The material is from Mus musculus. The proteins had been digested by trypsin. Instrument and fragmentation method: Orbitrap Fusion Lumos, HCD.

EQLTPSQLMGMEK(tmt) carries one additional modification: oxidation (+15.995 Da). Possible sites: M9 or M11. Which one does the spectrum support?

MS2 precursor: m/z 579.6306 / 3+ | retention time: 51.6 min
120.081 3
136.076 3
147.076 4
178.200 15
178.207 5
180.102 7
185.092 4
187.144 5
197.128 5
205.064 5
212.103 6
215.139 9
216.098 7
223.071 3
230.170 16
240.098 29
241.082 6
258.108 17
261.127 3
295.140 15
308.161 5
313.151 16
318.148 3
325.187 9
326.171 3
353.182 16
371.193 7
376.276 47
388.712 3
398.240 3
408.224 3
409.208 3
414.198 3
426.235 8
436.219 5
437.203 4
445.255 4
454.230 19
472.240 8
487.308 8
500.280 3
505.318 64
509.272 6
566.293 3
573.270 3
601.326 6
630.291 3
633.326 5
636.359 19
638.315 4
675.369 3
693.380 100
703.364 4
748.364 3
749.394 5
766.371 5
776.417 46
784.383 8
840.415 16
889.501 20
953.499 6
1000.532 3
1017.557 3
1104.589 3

It is on M9, making the peptide EQLTPSQLM(ox)GMEK(tmt). Looking at y3 at 636.359 and y4 at 693.380, the match is with M9, not with M11.

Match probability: 99%
Identified fragments: 376.276 y1, 505.318 y2, 636.359 y3, 693.380 y4, 840.415 y5, 953.499 y6, 633.326 y9++, 258.108 b2, 371.193 b3, 472.240 b4, 784.383 b7, 487.308 y2-H2O, 675.369 y4-H2O, 776.417 y5-CH4SO, 889.501 y6-CH4SO, 1017.557 y7-CH4SO, 1104.589 y8-CH4SO, 601.326 y9-CH4SO++, 240.098 b2-H2O, 241.082 b2-NH3, 353.182 b3-H2O, 454.230 b4-H2O, 638.315 b6-H2O, 766.371 b7-H2O, 185.092 int(PS), 187.144 int(LT-CO), 197.128 int(LT-H2O), 205.064 int(M(ox)G), 215.139 int(LT), 216.098 int(SQ), 261.127 int(LM(ox)), 295.140 int(PSQ-H2O), 313.151 int(PSQ), 318.148 int(LM(ox)G), 414.198 int(TPSQ), 426.235 int(PSQL), 573.270 int(PSQLM(ox)), 630.291 int(PSQLM(ox)G), 230.170 whole tag